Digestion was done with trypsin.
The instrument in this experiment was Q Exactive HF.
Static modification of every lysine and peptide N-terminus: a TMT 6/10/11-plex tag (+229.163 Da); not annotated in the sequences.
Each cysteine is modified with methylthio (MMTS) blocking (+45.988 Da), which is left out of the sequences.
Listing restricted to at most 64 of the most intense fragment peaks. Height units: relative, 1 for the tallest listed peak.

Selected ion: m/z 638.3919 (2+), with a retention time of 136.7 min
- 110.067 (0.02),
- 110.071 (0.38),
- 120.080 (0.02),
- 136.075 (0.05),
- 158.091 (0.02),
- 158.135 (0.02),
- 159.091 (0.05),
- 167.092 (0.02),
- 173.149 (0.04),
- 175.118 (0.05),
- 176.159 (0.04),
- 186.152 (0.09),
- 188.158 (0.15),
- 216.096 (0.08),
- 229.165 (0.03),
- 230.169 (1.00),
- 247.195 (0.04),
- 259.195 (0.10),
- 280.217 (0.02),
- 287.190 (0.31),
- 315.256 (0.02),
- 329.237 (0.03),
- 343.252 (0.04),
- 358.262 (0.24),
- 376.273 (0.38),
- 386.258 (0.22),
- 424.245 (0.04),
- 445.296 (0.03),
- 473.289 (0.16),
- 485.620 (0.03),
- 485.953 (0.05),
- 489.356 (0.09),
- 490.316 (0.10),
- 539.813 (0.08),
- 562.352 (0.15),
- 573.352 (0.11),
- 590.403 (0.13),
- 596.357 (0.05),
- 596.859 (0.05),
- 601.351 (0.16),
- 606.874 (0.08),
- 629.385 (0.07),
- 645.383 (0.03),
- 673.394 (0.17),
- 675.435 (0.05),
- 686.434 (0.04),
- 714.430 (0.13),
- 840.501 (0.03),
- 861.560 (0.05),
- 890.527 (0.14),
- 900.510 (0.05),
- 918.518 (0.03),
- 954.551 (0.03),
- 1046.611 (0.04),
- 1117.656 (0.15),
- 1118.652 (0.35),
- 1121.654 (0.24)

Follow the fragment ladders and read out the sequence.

The precursor, m/z 638.3919 with charge state 2+, has neutral mass 1274.769 Da.

Reading from the C-terminal end, the y series starts at water plus a proton (19.018):
y1 376.273: +357.255 = K(+229.16)
y2 562.352: +186.079 = W
y3 675.435: +113.083 = L/I
y5 890.527: +215.092 = a gap that could be N + T, or Q + S
MH+ minus the last y ion: 385.25 = a gap that could be R, or G + V, after taking off the terminal +229.16

The b ladder begins at 1.007 (a proton) and is read from the N-terminus:
b1 287.190: +286.183 = G with the terminal +229.16
b2 386.258: +99.068 = V
b3 473.289: +87.031 = S
b4 601.351: +128.062 = Q
b5 714.430: +113.079 = L/I
b6 900.510: +186.080 = W
Remainder from the last b ion to MH+ minus water: 357.26 = K(+229.16)

The spectrum matches GVSQLWK, whose calculated mass is 1274.775 Da. These steps cannot tell L from I.

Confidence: near certain, 99%
Peaks accounted for: 159.091: imm. W, 230.169: cleaved tag, 259.195: a(1), 287.190: b(1), 358.262: a(2), 376.273: y(1), 386.258: b(2), 445.296: a(3), 473.289: b(3), 562.352: y(2), 573.352: a(4), 601.351: b(4), 629.385: precursor-H2O^2+, 675.435: y(3), 686.434: a(5), 714.430: b(5), 890.527: y(5), 900.510: b(6)